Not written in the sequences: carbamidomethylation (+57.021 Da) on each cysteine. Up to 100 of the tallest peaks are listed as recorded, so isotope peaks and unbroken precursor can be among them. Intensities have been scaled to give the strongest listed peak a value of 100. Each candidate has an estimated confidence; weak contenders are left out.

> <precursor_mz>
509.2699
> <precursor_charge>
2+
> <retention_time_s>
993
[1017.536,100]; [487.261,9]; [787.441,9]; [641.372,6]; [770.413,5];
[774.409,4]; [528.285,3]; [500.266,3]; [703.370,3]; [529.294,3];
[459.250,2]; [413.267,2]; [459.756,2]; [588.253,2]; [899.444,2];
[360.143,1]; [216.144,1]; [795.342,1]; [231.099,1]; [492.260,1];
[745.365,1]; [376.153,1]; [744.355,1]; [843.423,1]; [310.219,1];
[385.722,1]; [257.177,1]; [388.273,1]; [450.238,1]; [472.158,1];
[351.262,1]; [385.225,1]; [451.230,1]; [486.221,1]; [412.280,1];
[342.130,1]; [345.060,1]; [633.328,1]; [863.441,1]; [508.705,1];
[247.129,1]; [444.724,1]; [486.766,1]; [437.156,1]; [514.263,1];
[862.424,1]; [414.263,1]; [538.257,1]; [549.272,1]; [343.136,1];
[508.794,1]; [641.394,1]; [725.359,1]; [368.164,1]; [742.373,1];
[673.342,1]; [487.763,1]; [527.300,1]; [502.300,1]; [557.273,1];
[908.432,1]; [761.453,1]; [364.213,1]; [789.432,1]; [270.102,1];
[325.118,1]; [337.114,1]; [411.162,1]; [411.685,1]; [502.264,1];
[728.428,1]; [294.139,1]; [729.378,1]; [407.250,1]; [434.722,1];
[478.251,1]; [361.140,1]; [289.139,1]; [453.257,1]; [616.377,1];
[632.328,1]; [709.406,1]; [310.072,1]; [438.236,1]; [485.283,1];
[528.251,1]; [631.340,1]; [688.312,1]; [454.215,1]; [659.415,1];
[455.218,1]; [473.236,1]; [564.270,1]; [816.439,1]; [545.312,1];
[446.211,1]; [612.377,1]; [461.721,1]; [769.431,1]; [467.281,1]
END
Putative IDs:
  TEELDRVR, probability 99%
Mods: none | Chemical formula: C41H72N14O16 | Calculated mass: 1016.5251 Da | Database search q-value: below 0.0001 | Protein's organism: Caulobacter vibrioides | Measured neutral mass: 1016.525 Da | Residues the ladder does not order: T1-E2
Labelled peaks: precursor at 1017.536, y6 at 787.441, y5-NH3 at 641.372, y6-NH3 at 770.413, y4-NH3 at 528.285, precursor-H2O^2 at 500.266, y3-NH3 at 413.267, b5 at 588.253, b3 at 360.143, b2 at 231.099, b6 at 744.355, b7 at 843.423, y7-NH3^2 at 450.238, y6-H2O^2 at 385.225, y3-H2O at 412.280, b3-H2O at 342.130, int ELDR at 514.263, y4-H2O at 527.300, y4 at 545.312, y6-H2O at 769.431

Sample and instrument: organism=Caulobacter vibrioides NA1000. The sample: strain: NA1000; material: whole cells. Proteins were subjected to digestion with trypsin. Instrument: timsTOF Pro.